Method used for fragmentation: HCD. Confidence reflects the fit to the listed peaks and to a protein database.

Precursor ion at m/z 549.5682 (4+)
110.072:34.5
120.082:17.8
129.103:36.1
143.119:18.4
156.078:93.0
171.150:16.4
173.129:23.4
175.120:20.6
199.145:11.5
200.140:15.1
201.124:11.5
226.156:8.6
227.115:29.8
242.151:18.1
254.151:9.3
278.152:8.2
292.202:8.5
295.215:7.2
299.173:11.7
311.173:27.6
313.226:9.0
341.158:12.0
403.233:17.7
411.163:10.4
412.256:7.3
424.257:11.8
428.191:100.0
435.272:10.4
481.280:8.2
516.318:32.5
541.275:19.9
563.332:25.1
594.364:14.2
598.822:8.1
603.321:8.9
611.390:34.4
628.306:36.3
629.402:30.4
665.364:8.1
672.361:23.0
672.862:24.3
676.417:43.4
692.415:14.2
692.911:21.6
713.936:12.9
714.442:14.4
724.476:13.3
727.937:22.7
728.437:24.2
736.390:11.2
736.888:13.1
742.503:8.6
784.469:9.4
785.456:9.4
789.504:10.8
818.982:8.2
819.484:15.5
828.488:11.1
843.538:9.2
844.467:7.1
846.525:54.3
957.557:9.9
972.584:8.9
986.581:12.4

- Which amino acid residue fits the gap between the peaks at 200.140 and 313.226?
  The match is leucine or isoleucine (L/I): gap 113.086, residue mass 113.084.

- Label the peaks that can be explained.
  110.072 -> immonium H | 120.082 -> immonium F | 156.078 -> y_1+ | 173.129 -> int. LS-CO | 200.140 -> b_2+ | 201.124 -> int. LS | 227.115 -> y_2+ | 242.151 -> int. LQ | 295.215 -> b_3-H2O+ | 299.173 -> int. LQG | 313.226 -> b_3+ | 341.158 -> y_3+ | 411.163 -> y_4-NH3+ | 412.256 -> int. LQGL | 424.257 -> b_4-NH3+ | 428.191 -> y_4+ | 481.280 -> b_5-NH3+ | 541.275 -> y_5+ | 594.364 -> b_6-NH3+ | 598.822 -> y_11++ | 611.390 -> b_6+ | 628.306 -> y_6+ | 672.361 -> y_12++ | 672.862 -> y_12++ M+1 | 692.415 -> b_12++ | 692.911 -> b_12++ M+1 | 724.476 -> b_7+ | 727.937 -> b_13++ | 728.437 -> b_13++ M+1 | 736.390 -> y_13++ | 736.888 -> y_13++ M+1 | 784.469 -> b_14++ | 818.982 -> b_15-H2O++ | 819.484 -> b_15-NH3++

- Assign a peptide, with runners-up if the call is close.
    AKLQGLLQFLRDALSISNAH [99%]

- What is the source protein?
  Probable methyltransferase-like protein 25 (METTL25, Q8N6Q8), residues 18 to 37.

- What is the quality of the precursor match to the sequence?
  The deviation from the calculated m/z of 549.5628 is +9.8 ppm.